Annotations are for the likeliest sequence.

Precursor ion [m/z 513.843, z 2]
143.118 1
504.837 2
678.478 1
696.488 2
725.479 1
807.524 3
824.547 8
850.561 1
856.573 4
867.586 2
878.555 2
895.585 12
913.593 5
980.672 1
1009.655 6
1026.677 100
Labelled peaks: 143.118 a2; 504.837 precursor-H2O++; 678.478 b6-H2O; 696.488 b6; 807.524 b7-NH3; 824.547 b7; 856.573 y7; 867.586 a8; 878.555 b8-NH3; 895.585 b8; 1026.677 precursor
Leading candidate: AVKRKIQAL 99%
Molecular formula: C46H87N15O11
Calculated mass: 1025.6709 Da
Matched intensity: 90%
Cleavages seen: 4 of 8
Taxon: Homo sapiens
Neutral mass: 1025.671 Da

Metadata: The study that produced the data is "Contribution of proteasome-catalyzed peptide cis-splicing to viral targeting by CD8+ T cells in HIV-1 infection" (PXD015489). Sample source (organism): Homo sapiens. The study asks whether proteasome-catalyzed peptide cis-splicing generates HLA class I-bound HIV-1 epitopes on infected cells. HLA-I peptides were immunoprecipitated from HIV-1-infected and uninfected human cell lines (C8166 T cells and CD4.221 single HLA allele transfectants) and sequenced de novo by LC-MS/MS to find spliced viral peptides. Sample conditions: strain: C8166; material: T cell line cells; treatment: uninfected; extract: HLA class I-bound peptides (W6/32 immunoprecipitation). The peptides under study were measured in the absence of a protease digestion step. Source instrument: Orbitrap Fusion Lumos.